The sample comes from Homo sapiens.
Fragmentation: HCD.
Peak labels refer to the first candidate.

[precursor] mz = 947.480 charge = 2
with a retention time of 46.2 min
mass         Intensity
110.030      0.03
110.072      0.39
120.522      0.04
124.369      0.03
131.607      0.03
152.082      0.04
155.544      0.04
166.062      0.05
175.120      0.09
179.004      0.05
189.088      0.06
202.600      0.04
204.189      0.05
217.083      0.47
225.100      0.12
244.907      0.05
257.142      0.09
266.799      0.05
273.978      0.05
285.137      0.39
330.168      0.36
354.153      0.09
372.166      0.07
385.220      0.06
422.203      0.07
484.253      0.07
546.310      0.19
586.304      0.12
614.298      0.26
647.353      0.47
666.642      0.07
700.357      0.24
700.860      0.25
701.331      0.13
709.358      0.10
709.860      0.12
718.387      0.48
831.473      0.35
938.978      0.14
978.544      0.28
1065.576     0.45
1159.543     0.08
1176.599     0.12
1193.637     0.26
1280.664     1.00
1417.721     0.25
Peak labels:
mz,ion
175.12,y1
546.31,y5
647.35,y6
718.39,y7
831.47,y8
978.54,y9
1065.58,y10
1193.64,y11
1280.66,y12
1417.72,y13
709.36,y13 2+
217.08,b2
330.17,b3
614.30,b5
701.33,b6
385.22,y3-NH3
1176.60,y11-NH3
700.36,y13-H2O 2+
700.86,y13-NH3 2+
1159.54,b10-NH3
189.09,a2
586.30,a5
938.98,precursor-NH3 2+
225.10,int HS
257.14,int FH-CO
285.14,int FH
372.17,int FHS
110.07,H immonium
709.86,y13 2+ isotope
Ranked matches:
1) SEIFHSQSFLATGSNLR (0.99)
Mods: none
Molecular formula: C83H128N24O27
Backbone bonds with an ion: 12 of 16
Measured neutral mass: 1892.945 Da